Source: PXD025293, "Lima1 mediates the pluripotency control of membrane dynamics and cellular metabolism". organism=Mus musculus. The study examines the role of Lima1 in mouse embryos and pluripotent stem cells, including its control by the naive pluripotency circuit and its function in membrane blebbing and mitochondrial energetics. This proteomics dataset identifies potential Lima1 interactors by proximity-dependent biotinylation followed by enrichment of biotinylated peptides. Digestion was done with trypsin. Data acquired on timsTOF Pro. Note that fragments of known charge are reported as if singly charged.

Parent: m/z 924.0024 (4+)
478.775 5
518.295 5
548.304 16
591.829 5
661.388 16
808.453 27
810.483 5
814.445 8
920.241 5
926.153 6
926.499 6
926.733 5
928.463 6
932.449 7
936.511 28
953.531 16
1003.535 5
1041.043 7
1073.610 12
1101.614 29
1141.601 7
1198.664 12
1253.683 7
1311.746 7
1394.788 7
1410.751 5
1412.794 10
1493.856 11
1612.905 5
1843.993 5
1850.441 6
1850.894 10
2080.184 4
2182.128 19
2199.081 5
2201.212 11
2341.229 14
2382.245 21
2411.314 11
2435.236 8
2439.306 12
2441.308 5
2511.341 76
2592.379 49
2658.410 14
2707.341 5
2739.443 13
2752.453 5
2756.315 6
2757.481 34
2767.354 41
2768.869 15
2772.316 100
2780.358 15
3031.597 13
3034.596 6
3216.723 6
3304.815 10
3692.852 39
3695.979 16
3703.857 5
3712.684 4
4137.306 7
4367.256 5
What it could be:
- AGLM[Oxidation]LKPQVFPLTVTNRPVM[Oxidation]DVAFVQFLASVSGK [secure]
PTMs: oxidation on M4 and oxidation on M20 | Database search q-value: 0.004 | From protein: BOS complex subunit NOMO1 (Nomo1, Q6GQT9) | Protein positions: 467-500 | Protein's organism: Mus musculus | Order not fixed by the main ion series: A1-M4, L5-V9, N16-D21, S30-K34
Fragment assignments: {"y10++": 518.295, "y6": 548.304, "y11++": 591.829, "y7": 661.388, "y8": 808.453, "y9": 936.511, "y19++": 1041.043, "a10": 1073.610, "b10": 1101.614, "b11": 1198.664, "y12": 1253.683, "b12": 1311.746, "b13-H2O": 1394.788, "y26-H2O++": 1410.751, "b13": 1412.794, "b14-H2O": 1493.856, "b15": 1612.905, "y20": 2182.128, "b21": 2341.229, "y22": 2382.245, "b23": 2511.341, "y24": 2592.379, "b24": 2658.410, "y25": 2739.443, "b25": 2757.481, "b29": 3216.723, "y30": 3304.815}